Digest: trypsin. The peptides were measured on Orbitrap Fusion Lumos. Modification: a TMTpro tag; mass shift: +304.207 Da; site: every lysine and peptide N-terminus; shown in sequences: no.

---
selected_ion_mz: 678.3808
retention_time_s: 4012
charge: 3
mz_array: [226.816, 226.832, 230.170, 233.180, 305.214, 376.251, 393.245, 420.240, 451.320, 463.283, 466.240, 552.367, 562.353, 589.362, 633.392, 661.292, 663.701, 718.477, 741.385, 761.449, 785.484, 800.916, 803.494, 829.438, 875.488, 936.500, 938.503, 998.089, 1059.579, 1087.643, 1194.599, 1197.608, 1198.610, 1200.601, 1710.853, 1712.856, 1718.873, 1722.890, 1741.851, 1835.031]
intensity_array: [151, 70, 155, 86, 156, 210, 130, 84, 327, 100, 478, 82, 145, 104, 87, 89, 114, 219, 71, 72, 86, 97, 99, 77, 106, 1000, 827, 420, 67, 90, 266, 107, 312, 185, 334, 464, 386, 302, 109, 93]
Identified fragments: intact tag (305.214); b1 (376.251); y1 (451.320); b2 (463.283); y2 (552.367); b3 (562.353); b4 (633.392); b5 (761.449); y12++ (829.438); b6 (875.488); y6 (1059.579); b8 (1087.643)
Match: ASVAQNVILNETK, carrying a potassium ion in place of a proton (+37.956 Da) at an undetermined site (high, 90%)
Species: Bdellovibrio bacteriovorus
Observed mass: 2032.121 Da